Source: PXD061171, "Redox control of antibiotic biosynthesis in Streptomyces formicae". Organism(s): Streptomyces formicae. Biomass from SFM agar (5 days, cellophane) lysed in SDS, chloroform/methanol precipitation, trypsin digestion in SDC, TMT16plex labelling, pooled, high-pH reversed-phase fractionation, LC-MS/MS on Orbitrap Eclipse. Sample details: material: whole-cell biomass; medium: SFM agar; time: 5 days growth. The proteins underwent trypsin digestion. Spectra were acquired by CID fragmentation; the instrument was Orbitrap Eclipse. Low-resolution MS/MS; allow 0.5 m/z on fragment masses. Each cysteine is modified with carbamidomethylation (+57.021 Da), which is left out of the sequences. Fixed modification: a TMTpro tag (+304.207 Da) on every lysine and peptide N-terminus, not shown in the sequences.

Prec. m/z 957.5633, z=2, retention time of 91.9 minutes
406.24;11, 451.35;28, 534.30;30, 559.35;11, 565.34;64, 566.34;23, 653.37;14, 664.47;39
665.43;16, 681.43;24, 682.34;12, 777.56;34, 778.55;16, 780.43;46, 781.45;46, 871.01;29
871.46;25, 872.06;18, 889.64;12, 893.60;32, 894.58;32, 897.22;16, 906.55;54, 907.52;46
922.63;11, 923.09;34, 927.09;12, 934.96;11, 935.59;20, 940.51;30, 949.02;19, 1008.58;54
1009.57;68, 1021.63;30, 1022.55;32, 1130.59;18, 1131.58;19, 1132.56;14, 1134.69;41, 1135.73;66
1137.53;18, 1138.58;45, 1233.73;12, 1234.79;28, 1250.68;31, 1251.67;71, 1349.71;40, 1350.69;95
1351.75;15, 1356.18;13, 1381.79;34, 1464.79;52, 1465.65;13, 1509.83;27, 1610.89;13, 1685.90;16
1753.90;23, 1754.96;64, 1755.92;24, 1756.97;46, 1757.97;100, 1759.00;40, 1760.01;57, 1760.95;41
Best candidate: TQFVLDELVNK (prob. 0.99)
Modified residues: only the fixed ones | Precursor error: +0.1 ppm | Bond coverage: 10 of 10 | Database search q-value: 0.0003 | Source protein: Trigger factor (tig, A0A291Q7S0) | Residues: 354-364 | Taxon: Streptomyces formicae | Observed mass: 1913.112 Da | Residues the ladder does not order: none
Peaks accounted for: y1 451.35, y2 565.34, y3 664.47, y4 777.56, y5 906.55, y6 1021.63, y7 1134.69, y8 1233.73, b1 406.24, b2 534.30, b3 681.43, b4 780.43, b5 893.60, b6 1008.58, b7 1137.53, b8 1250.68, b9 1349.71, a3 653.37, y2 13C 566.34, y3 13C 665.43, b3 13C 682.34, y4 13C 778.55